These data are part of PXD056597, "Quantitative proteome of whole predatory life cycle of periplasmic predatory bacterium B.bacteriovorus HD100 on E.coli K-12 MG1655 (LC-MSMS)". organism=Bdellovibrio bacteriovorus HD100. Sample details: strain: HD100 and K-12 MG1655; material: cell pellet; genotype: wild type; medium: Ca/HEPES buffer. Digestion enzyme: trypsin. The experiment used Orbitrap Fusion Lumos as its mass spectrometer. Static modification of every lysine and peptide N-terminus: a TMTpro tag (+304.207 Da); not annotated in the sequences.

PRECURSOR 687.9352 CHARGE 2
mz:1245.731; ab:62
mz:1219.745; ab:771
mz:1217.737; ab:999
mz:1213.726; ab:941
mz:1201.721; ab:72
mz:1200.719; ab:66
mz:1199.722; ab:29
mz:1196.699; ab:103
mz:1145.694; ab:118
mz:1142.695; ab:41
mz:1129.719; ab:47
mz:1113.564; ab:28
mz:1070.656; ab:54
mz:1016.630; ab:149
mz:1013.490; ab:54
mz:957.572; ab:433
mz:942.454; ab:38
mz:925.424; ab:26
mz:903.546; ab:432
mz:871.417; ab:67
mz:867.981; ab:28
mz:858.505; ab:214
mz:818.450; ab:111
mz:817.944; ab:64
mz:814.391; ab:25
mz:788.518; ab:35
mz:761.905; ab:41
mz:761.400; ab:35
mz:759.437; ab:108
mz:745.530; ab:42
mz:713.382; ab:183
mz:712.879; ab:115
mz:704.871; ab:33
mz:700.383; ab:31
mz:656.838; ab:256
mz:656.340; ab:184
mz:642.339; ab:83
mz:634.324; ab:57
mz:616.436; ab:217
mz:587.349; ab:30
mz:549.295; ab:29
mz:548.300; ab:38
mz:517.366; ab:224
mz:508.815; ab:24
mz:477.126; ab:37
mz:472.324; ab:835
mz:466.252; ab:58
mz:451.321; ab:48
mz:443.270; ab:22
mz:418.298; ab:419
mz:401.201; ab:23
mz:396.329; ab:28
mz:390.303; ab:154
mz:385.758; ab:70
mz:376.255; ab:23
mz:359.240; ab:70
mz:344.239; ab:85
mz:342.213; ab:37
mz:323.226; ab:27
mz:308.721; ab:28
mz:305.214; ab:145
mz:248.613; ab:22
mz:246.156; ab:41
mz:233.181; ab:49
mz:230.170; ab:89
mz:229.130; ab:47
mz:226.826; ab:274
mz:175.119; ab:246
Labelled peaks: 175.119 -> y1+; 229.130 -> y2-NH3+; 246.156 -> y2+; 305.214 -> whole tag; 342.213 -> y3-NH3+; 359.240 -> y3+; 390.303 -> a1+; 401.201 -> ATDL internal; 418.298 -> b1+; 472.324 -> y4+; 517.366 -> b2+; 587.349 -> y5+; 616.436 -> b3+; 759.437 -> y7+; 788.518 -> b5+; 858.505 -> y8+; 903.546 -> b6+; 957.572 -> y9+; 1016.630 -> b7+; 1129.719 -> b8+
Proposed peptide: IVVATDLLAR
Probability: 99%
Not ruled out: n/a
Formula: C56[13C]7H112N14[15N]2O17
Calculated monoisotopic mass: 1373.8567 Da
Explained intensity: 41%
Cleavages seen: 8 of 9
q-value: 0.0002
From protein: ATP-dependent RNA helicase (B9G79_16745, A0A1Z3NCA9)
Protein positions: 323-332
Protein's organism: Bdellovibrio bacteriovorus
Probable second peptide in the scan: LMDRFENTIPLVAAGYNAGPHR, 4+, precursor 687.37. Ions: 466.252 -> y4+; 814.391 -> y7+; 871.417 -> y8+; 942.454 -> y9+; 1013.490 -> y10+